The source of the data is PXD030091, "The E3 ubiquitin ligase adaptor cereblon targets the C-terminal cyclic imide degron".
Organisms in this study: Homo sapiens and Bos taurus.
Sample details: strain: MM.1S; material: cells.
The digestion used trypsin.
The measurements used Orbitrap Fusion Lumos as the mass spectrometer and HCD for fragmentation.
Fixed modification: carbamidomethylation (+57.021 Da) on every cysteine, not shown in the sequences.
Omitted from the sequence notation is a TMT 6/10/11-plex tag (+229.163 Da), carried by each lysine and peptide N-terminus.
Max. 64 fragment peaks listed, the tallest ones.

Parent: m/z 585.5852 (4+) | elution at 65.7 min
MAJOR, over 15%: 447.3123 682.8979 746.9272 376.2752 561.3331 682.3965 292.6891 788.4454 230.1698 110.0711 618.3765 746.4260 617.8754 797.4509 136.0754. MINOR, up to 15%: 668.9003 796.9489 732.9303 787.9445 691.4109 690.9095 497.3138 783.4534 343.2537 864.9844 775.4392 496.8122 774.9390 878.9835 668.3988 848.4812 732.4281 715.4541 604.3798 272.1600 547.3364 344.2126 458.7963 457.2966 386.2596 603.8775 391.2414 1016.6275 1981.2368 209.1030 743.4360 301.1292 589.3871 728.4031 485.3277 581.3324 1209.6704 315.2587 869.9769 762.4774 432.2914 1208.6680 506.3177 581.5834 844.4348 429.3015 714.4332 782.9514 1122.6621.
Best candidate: RVDFETFLPM[+15.9949]LQAVAK (fairly confident); alternatively LYKEELEQTYHAK (doubtful)
Matched intensity: 28%
Order taken from the database: R1-F4, T6-V14
Peaks accounted for for the first candidate: 230.17 intact tag, 376.28 y1, 429.30 y2-H2O, 447.31 y2, 581.33 p-NH3++++, 581.58 p-NH3++++ 13C, 732.43 y11++, 787.94 y12-H2O++, 796.95 y12++, 797.45 y12++ 13C